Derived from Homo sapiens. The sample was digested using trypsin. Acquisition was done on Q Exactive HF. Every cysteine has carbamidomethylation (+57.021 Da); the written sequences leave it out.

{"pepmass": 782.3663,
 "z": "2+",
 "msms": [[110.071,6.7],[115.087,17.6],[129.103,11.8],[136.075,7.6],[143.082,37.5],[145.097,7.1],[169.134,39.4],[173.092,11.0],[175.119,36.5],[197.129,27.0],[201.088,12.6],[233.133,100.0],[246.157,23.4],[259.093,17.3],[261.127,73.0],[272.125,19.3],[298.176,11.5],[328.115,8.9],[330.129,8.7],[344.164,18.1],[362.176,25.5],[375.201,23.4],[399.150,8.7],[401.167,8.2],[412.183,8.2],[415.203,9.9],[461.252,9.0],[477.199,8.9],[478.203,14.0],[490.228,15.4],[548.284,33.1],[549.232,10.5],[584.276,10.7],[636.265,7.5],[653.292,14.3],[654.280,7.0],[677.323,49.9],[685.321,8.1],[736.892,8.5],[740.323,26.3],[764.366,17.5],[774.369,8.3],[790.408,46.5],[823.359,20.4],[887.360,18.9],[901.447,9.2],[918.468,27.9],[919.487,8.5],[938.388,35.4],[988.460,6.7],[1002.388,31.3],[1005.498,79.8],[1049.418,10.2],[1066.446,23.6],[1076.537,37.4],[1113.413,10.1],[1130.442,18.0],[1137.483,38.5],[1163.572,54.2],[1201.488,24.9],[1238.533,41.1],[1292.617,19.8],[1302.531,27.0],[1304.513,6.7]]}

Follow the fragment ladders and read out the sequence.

Given a precursor m/z of 782.3663 and a charge of 2+, the neutral mass equals 1562.718 Da.

From a start of water plus a proton (19.018), the y ions read from the C-terminal end:
y1 175.119: +156.101 = R
y ion 461.252: +286.133 = an open gap
y ion 548.284: +87.032 = S
y ion 677.323: +129.039 = tentatively E
y ion 790.408: +113.085 = L/I
y ion 918.468: +128.060 = Q
y ion 1005.498: +87.030 = S
y ion 1076.537: +71.039 = A
y ion 1163.572: +87.035 = S
y ion 1292.617: +129.045 = E
Beyond the last y ion, up to the whole peptide (MH+): 271.11 = a gap that may be D + R (this step gives no order)

b series, read from the N-terminus, beginning at a proton (1.007):
b2 143.082: +142.075 = tentatively A + A
b3 272.125: +129.043 = E
b4 401.167: +129.042 = E

Together the steps give <gap 142.075>EESASQL<gap 129.039>S<gap 286.133>R, with each open stretch written as its mass. Mass does not tell L from I, so L stands for either.

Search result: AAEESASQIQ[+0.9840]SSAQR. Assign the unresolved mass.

142.075 = AA (calculated 142.074)
129.039 = Q[+0.9840] (calculated 129.043)
286.133 = SAQ (calculated 286.128)
Peptide mass: 1562.717 Da (calculated).

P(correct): 95%
Peak assignments: 175.119 is y1, 461.252 is y4, 548.284 is y5, 677.323 is y6, 790.408 is y7, 918.468 is y8, 1005.498 is y9, 1076.537 is y10, 1163.572 is y11, 1292.617 is y12, 143.082 is b2, 272.125 is b3, 401.167 is b4, 901.447 is y8-NH3, 115.087 is a2, 330.129 is internal-AEE